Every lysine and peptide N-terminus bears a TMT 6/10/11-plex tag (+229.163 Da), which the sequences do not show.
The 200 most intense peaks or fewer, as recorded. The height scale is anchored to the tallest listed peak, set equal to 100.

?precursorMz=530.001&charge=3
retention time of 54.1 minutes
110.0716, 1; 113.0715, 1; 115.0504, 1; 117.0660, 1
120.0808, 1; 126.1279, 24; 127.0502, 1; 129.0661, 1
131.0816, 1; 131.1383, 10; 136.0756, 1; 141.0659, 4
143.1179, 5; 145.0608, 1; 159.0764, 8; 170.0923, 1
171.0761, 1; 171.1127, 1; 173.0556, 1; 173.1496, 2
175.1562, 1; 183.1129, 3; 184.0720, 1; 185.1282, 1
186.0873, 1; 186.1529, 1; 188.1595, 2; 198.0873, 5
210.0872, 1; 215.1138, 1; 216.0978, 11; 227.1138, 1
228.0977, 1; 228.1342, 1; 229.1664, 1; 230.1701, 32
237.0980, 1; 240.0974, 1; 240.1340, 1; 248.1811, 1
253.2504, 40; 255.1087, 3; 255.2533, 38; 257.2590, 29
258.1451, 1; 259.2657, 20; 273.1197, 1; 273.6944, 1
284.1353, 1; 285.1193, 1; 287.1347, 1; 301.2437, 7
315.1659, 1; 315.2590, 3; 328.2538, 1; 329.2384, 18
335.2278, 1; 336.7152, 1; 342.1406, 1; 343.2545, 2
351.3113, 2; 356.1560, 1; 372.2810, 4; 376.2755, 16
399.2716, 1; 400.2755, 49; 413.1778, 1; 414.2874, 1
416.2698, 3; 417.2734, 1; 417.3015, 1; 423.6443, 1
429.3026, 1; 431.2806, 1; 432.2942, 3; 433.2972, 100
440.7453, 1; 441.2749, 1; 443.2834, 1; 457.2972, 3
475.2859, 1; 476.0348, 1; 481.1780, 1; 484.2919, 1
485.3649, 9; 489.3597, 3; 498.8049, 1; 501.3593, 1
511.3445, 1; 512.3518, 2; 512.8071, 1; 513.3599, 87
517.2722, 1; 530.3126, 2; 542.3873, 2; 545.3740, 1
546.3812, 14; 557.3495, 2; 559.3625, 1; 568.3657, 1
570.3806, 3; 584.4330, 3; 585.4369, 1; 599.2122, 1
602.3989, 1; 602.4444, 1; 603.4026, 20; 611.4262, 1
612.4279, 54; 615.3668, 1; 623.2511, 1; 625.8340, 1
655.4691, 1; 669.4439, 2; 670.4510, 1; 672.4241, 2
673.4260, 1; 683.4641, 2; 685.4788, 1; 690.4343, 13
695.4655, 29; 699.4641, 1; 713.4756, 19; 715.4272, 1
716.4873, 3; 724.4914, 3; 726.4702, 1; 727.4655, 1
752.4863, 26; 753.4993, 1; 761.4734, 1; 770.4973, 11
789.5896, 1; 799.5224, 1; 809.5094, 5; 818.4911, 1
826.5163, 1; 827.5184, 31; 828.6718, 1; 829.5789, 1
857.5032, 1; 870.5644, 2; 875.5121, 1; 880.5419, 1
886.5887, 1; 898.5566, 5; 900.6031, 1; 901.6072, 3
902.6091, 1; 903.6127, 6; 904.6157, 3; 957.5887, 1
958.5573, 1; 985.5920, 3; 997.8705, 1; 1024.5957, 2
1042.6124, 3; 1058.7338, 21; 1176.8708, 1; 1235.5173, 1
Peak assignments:
* 376.2755 = y1
* 433.2972 = y2
* 546.3812 = y3
* 273.6944 = y3++
* 603.4026 = y4
* 690.4343 = y5
* 761.4734 = y6
* 818.4911 = y7
* 875.5121 = y8
* 329.2384 = b1
* 400.2755 = b2
* 513.3599 = b3
* 612.4279 = b4
* 713.4756 = b5
* 770.4973 = b6
* 827.5184 = b7
* 898.5566 = b8
* 985.5920 = b9
* 1042.6124 = b10
* 416.2698 = y2-NH3
* 672.4241 = y5-H2O
* 336.7152 = y5-H2O++
* 857.5032 = y8-H2O
* 958.5573 = y9-H2O
* 695.4655 = b5-H2O
* 752.4863 = b6-H2O
* 809.5094 = b7-H2O
* 880.5419 = b8-H2O
* 1024.5957 = b10-H2O
* 301.2437 = a1
* 372.2810 = a2
* 485.3649 = a3
* 584.4330 = a4
* 685.4788 = a5
* 799.5224 = a7
* 870.5644 = a8
* 957.5887 = a9
* 115.0504 = int. GG
* 117.0660 = int. SG-CO
* 127.0502 = int. SG-H2O
* 129.0661 = int. GA
* 131.0816 = int. TG-CO
* 141.0659 = int. TG-H2O
* 143.1179 = int. GI-CO
* 145.0608 = int. SG
* 159.0764 = int. TG
* 171.1127 = int. GI
* 185.1282 = int. AI
* 186.0873 = int. GGA
* 198.0873 = int. TGG-H2O
* 216.0978 = int. TGG
* 228.1342 = int. GIG
* 240.1340 = int. VTG-H2O
* 258.1451 = int. VTG
* 273.1197 = int. GGAS
* 287.1347 = int. TGGA
* 315.1659 = int. VTGG
* 230.1701 = tag ion
* 126.1279 = tag reporter
* 131.1383 = tag reporter
* 417.2734 = y2-NH3 M+1
* 585.4369 = a4 M+1
* 673.4260 = y5-H2O M+1
Potential peptides: {"VAIVTGGASGIGK": "99%"}
PTMs: only the fixed ones
Chemical formula: C65[13C]8H128N16[15N]2O20
Theoretical neutral mass: 1586.9761 Da
Matched intensity: 72%
Cleavages seen: 12 of 12
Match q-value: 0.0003

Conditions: The biological material was derived from Lathyrus oleraceus subsp. oleraceus. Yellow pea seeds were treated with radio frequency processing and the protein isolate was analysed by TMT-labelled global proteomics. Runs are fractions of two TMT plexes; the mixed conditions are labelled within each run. Experimental condition: material: seed protein isolate. Enzyme used for proteolysis: trypsin. The measurements were made on Q Exactive.